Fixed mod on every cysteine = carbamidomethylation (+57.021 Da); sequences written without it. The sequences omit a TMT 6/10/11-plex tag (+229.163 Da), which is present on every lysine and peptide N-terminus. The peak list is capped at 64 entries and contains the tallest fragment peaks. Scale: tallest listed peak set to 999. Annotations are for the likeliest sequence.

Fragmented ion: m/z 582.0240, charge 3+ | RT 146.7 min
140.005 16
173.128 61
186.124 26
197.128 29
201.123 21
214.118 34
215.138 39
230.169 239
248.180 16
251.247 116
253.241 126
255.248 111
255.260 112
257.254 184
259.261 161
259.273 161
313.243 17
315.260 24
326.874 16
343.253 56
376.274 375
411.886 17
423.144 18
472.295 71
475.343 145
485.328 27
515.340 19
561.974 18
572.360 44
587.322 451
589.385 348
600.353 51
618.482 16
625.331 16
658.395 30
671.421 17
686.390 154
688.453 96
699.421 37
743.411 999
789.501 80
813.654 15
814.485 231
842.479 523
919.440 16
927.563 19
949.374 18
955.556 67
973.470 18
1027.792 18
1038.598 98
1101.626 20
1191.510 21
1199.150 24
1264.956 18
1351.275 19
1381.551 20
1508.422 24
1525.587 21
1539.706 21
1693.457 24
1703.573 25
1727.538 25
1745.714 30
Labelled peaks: [(376.274, "y1"), (475.343, "y2"), (589.385, "y3"), (688.453, "y4"), (789.501, "y5"), (343.253, "b1"), (472.295, "b2"), (587.322, "b3"), (686.390, "b4"), (743.411, "b5"), (842.479, "b6"), (955.556, "b7"), (572.360, "y3-NH3"), (671.421, "y4-NH3"), (1038.598, "b8-H2O"), (315.260, "a1"), (658.395, "a4"), (814.485, "a6"), (927.563, "a7"), (173.128, "TV-CO internal"), (186.124, "VN-CO internal"), (197.128, "LT-H2O internal"), (201.123, "TV internal"), (214.118, "VN internal"), (215.138, "LT internal"), (230.169, "cleaved tag")]
Plausible peptides:
  LEDVGVLTVNVK (secure, 99%)
Molecular formula: C73[13C]8H140N16[15N]2O23; Calculated monoisotopic mass: 1743.0548 Da; Neutral mass: 1743.050 Da; Stretches of unproven order: none

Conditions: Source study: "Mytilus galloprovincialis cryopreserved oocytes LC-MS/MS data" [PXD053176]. The specimen is from Mytilus galloprovincialis. Experimental condition: material: oocytes; multiplexed conditions: seawater control, DMSO 1.5 M, ethylene glycol 1.5 M, each cryoprotectant with flash freezing or monitored slow freezing; fraction: 5. Protease used: trypsin. Data acquired on LTQ Orbitrap Elite.